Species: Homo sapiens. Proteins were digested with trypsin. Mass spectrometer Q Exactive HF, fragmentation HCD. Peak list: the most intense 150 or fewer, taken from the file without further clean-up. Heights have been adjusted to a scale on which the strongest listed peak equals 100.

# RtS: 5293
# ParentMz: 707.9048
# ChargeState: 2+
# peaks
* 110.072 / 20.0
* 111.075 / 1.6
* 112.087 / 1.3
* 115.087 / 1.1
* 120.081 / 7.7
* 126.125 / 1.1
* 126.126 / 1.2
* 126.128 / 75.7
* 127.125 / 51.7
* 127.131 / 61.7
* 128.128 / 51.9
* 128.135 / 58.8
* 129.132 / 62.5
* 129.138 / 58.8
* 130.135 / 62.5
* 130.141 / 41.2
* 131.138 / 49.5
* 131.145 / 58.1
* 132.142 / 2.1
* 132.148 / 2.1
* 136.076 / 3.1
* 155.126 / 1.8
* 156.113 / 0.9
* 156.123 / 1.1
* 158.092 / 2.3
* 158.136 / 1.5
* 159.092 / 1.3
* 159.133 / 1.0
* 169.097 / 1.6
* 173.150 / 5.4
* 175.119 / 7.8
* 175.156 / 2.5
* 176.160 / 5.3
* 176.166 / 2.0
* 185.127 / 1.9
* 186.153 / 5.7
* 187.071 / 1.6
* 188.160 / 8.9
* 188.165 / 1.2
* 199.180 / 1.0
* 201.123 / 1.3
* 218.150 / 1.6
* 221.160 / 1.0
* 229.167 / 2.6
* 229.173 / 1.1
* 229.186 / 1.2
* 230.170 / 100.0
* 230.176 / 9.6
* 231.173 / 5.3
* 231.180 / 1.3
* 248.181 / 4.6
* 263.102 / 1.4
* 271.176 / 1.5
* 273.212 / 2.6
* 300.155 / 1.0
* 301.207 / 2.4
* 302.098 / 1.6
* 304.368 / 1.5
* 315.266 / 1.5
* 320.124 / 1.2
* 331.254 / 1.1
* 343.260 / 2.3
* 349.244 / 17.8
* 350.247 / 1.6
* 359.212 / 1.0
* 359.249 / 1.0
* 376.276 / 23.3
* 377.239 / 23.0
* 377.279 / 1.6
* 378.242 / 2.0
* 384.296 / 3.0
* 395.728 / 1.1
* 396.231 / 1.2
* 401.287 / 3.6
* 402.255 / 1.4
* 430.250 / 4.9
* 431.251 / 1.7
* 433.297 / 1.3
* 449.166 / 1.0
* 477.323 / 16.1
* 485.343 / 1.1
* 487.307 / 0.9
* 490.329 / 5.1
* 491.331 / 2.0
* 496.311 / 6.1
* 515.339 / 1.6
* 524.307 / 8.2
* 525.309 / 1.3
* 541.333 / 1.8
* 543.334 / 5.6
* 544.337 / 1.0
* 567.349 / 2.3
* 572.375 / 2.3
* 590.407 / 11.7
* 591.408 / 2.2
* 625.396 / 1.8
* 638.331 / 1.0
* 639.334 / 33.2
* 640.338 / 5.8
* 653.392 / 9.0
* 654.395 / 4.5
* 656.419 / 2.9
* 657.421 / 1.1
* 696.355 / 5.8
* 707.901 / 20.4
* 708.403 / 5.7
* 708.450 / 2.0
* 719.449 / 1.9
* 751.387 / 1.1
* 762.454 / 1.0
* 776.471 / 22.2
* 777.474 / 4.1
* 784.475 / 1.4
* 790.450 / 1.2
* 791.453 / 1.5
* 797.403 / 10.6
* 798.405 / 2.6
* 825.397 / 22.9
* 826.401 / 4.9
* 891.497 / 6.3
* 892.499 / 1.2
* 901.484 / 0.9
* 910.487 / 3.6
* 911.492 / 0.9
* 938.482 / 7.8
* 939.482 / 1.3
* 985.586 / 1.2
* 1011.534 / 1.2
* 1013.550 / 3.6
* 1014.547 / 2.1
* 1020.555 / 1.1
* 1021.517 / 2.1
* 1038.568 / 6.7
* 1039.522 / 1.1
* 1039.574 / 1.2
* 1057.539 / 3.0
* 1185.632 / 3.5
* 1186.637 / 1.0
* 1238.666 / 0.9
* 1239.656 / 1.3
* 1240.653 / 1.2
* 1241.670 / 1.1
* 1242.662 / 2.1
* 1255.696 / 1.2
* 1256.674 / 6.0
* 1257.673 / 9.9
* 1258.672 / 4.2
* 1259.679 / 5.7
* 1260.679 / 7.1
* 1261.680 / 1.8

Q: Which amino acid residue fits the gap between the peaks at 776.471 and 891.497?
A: The observed gap, 115.026, agrees with the residue mass of aspartate (D), 115.027.

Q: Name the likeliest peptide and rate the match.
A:
#1 [TMT6plex]-FFDGELTK[TMT6plex], probability 0.99

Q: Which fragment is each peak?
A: 230.170 = whole tag; 126.128 = reporter ion; 129.132 = reporter ion; 130.135 = reporter ion; 127.131 = reporter ion; 128.135 = reporter ion; 129.138 = reporter ion; 131.145 = reporter ion; 128.128 = reporter ion; 127.125 = reporter ion; 131.138 = reporter ion; 130.141 = reporter ion; 639.334 = b3; 376.276 = y1; 377.239 = b1; 825.397 = b5; 776.471 = y5; 707.901 = precursor 2+; 349.244 = a1; 477.323 = y2; 590.407 = y3; 797.403 = a5; 524.307 = b2; 938.482 = b6; 120.081 = F immonium; 1038.568 = y7; 891.497 = y6; 496.311 = a2; 640.338 = b3 iso1; 696.355 = b4; 708.403 = precursor 2+ iso1; 231.173 = whole tag iso1; 826.401 = b5 iso1; 777.474 = y5 iso1; 910.487 = a6; 798.405 = a5 iso1; 591.408 = y3 iso1; 132.148 = reporter ion iso1; 1021.517 = b7-H2O; 132.142 = reporter ion iso1; 378.242 = b1 iso1; 719.449 = y4; 377.279 = y1 iso1; 302.098 = int. DGE; 350.247 = a1 iso1; 187.071 = int. GE; 263.102 = int. FD; 939.482 = b6 iso1; 525.309 = b2 iso1; 892.499 = y6 iso1; 320.124 = int. FDG; 1039.574 = y7 iso1; 1011.534 = a7; 126.126 = reporter ion; 126.125 = reporter ion; 1039.522 = b7; 1020.555 = y7-H2O; 300.155 = int. GEL; 449.166 = int. FDGE; 359.249 = y1-NH3; 911.492 = a6 iso1